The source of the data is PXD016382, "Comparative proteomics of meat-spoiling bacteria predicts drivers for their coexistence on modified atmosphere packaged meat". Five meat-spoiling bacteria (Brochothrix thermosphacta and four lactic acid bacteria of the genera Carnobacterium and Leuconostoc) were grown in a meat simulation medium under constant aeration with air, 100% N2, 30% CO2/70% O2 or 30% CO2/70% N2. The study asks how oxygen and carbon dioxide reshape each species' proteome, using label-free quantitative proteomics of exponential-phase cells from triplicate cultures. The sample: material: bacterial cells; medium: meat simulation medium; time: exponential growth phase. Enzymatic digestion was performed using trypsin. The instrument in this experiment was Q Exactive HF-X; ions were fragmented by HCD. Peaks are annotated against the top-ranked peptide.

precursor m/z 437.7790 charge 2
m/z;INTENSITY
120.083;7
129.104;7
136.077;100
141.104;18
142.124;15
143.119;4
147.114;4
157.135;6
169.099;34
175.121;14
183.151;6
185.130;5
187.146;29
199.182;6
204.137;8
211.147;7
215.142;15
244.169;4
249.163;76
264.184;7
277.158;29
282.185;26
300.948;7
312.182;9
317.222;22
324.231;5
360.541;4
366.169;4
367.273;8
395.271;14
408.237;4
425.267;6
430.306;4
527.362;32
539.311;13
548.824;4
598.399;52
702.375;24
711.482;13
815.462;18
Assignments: 147.114 [y1 +K], 204.137 [y2 +G], 317.222 [y3 +L], 430.306 [y4 +I], 527.362 [y5 +P], 264.184 [y5²⁺], 598.399 [y6 +A], 711.482 [y7 +L], 277.158 [b2 +YL], 129.104 [y1-H2O], 249.163 [a2], 141.104 [AP-CO internal], 157.135 [LA-CO internal], 169.099 [AP internal], 183.151 [PI-CO internal], 185.130 [LA internal], 211.147 [PI internal], 282.185 [LAP internal], 324.231 [PIL internal], 395.271 [LAPI internal], 136.077 [imm. Y]
Proposed peptide: YLAPILGK
Confidence in the match: 99%
Elemental formula: C43H71N9O10
Error: +12.6 ppm
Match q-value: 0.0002
Observed mass: 873.543 Da
Stretches of unproven order: none
Further peaks fit a co-eluting peptide: ITPALLYNIHR [z=3] - 175.121 [y1], 215.142 [b2], 312.182 [y2], 425.267 [y3], 539.311 [y4], 702.375 [y5], 815.462 [y6]